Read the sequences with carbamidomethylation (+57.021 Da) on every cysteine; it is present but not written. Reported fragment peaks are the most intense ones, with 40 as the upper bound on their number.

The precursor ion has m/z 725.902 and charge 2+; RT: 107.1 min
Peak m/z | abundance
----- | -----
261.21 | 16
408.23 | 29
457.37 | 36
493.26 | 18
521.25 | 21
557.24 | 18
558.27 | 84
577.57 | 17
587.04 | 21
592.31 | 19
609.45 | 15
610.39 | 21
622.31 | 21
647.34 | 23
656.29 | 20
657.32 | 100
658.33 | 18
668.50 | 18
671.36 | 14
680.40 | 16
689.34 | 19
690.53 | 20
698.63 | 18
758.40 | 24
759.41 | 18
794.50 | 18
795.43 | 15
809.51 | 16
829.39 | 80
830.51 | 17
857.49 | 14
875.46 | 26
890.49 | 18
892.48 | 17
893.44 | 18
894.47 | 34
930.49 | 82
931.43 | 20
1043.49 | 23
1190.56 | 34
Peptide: FIFLTTAVTNSAR[+10.0083]
Match confidence: firm, 99%
Modifications: a heavy SILAC label on R13
Chemical formula: C60[13C]6H105N13[15N]4O19
Explained intensity: 61%
Observed mass: 1449.789 Da
Assigned peaks:
657.32 → y6
558.27 → y5
930.49 → y9
829.39 → y8
457.37 → y4
1190.56 → y11
408.23 → b3
875.46 → b8-H2O
1043.49 → y10
521.25 → b4
622.31 → b5
931.43 → y9 iso1
493.26 → a4
893.44 → b8
794.50 → b7
658.33 → y6 iso1
830.51 → y8 iso1
261.21 → b2

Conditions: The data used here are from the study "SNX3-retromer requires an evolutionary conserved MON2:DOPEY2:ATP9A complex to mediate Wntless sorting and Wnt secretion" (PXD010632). This sample is of Homo sapiens origin. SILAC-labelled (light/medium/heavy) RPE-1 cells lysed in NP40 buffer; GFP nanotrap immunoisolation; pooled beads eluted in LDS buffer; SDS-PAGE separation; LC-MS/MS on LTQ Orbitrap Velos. Conditions of this sample: strain: RPE-1; material: cell lysate; extract: GFP nanotrap immunoprecipitation; silac channels: GFP (light), GFP-SNX3 (medium), GFP-SNX12 (heavy). Digestion: trypsin. Precursors were fragmented using CID; instrument: LTQ Orbitrap Velos. Low-resolution MS/MS; allow 0.5 m/z on fragment masses.